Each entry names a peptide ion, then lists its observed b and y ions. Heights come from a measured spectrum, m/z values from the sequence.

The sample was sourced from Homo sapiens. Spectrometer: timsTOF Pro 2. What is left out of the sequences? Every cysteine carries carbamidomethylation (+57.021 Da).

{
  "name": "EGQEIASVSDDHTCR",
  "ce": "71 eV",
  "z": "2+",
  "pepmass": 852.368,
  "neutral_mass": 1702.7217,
  "ions": [[175.119,123,"y1"],[187.071,191,"b2"],[315.130,513,"b3"],[335.150,425,"y2"],[436.197,121,"y3"],[444.173,416,"b4"],[557.257,119,"b5"],[573.256,623,"y4"],[628.294,121,"b6"],[688.283,402,"y5"],[715.326,100,"b7"],[803.310,185,"y6"],[814.394,47,"b8"],[890.342,999,"y7"],[989.411,129,"y8"],[1076.443,445,"y9"],[1147.480,554,"y10"],[1260.564,222,"y11"],[1268.539,39,"b12"],[1369.587,64,"b13"],[1389.606,94,"y12"],[1529.617,90,"b14"]]
}

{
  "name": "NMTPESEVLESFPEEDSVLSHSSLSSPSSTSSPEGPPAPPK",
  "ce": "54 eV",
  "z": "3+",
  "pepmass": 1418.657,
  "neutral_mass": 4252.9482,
  "ions": [[147.113,515,"y1"],[341.218,566,"y3"],[347.138,731,"b3"],[509.308,93,"y5"],[606.361,505,"y6"],[663.382,515,"y7"],[789.308,598,"b7"],[888.377,309,"b8"],[889.478,196,"y9"],[976.510,999,"y10"],[1063.542,463,"y11"],[1164.589,484,"y12"],[1251.622,247,"y13"],[1268.114,381,"y26++"],[1435.706,443,"y15"],[1445.683,947,"y29++"],[1519.217,371,"y30++"],[1522.738,546,"y16"],[1562.733,402,"y31++"],[1609.770,113,"y17"],[1627.255,350,"y32++"],[1683.797,278,"y33++"],[1733.331,618,"y34++"],[1809.886,350,"y19"],[1896.919,237,"y20"],[1905.889,669,"y37++"],[1954.416,350,"y38++"]]
}

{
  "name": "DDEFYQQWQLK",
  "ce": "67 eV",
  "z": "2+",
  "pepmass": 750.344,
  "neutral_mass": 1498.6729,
  "ions": [[231.061,999,"b2"],[260.197,539,"y2"],[360.104,544,"b3"],[388.255,347,"y3"],[507.172,120,"b4"],[574.335,317,"y4"],[670.235,281,"b5"],[702.393,413,"y5"],[798.294,269,"b6"],[830.452,335,"y6"],[993.515,634,"y7"],[1140.584,54,"y8"],[1269.626,161,"y9"]]
}

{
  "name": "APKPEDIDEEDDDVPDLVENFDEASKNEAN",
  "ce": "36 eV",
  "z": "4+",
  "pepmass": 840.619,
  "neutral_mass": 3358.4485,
  "ions": [[133.061,999,"y1"],[169.097,146,"b2"],[204.098,185,"y2"],[297.192,151,"b3"],[394.245,132,"b4"],[498.238,54,"b9++"],[523.287,110,"b5"],[575.278,100,"y5"],[620.272,144,"b11++"],[638.314,129,"b6"],[662.310,139,"y6"],[733.348,83,"y7"],[735.299,236,"b13++"],[751.398,112,"b7"],[862.390,127,"y8"],[866.425,107,"b8"],[977.417,141,"y9"],[995.468,149,"b9"],[1238.528,22,"y11"],[1239.538,73,"b11"],[1354.564,110,"b12"],[1469.591,85,"b13"],[1568.660,124,"b14"],[1579.724,24,"y14"]]
}

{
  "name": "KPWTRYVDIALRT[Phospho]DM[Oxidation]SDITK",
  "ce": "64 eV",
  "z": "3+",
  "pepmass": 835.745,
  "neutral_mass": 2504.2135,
  "ions": [[523.775,790,"b8++"],[581.744,166,"y9++"],[638.286,999,"y10++"],[673.805,232,"y11++"],[730.347,310,"y12++"],[837.394,114,"y14++"],[898.448,91,"b14++"],[971.966,134,"b15++"],[1046.542,569,"b8"],[1047.500,171,"y17++"],[1159.626,198,"b9"],[1230.663,109,"b10"],[1275.565,273,"y10"],[1346.602,105,"y11"],[1459.686,123,"y12"]]
}

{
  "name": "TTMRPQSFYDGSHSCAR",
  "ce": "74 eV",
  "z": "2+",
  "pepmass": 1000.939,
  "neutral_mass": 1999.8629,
  "ions": [[406.187,503,"y3"],[490.244,915,"b4"],[493.219,168,"y4"],[630.278,496,"y5"],[715.356,328,"b6"],[717.310,427,"y6"],[774.331,999,"y7"],[802.388,442,"b7"],[889.358,618,"y8"],[949.456,511,"b8"],[1227.546,351,"b10"],[1371.600,297,"b12"],[1511.633,84,"y13"]]
}

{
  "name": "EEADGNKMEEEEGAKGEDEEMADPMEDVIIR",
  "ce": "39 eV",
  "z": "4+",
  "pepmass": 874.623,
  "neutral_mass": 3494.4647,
  "ions": [[175.119,371,"y1"],[259.092,292,"b2"],[288.203,245,"y2"],[330.130,336,"b3"],[401.287,47,"y3"],[445.157,233,"b4"],[486.763,355,"y8++"],[500.355,79,"y4"],[615.382,312,"y5"],[616.221,190,"b6"],[744.425,229,"y6"],[760.296,36,"b14++"],[875.356,221,"b8"],[875.466,312,"y7"],[972.518,999,"y8"],[1004.399,39,"b9"],[1039.411,217,"b19++"],[1087.545,142,"y9"],[1158.582,150,"y10"],[1262.484,154,"b11"],[1376.531,146,"b25++"],[1391.527,79,"b12"],[1848.799,166,"y16"]]
}

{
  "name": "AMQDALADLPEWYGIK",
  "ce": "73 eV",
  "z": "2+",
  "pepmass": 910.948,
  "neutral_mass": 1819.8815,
  "ions": [[260.197,556,"y2"],[317.218,556,"y3"],[446.170,999,"b4"],[480.282,598,"y4"],[517.208,690,"b5"],[630.292,319,"b6"],[666.361,371,"y5"],[701.329,371,"b7"],[795.404,433,"y6"],[816.356,391,"b8"],[892.456,824,"y7"],[929.440,319,"b9"],[1005.540,381,"y8"],[1026.492,247,"b10"],[1120.567,371,"y9"],[1191.604,844,"y10"],[1304.688,608,"y11"],[1375.726,618,"y12"],[1490.753,350,"y13"],[1561.699,350,"b14"]]
}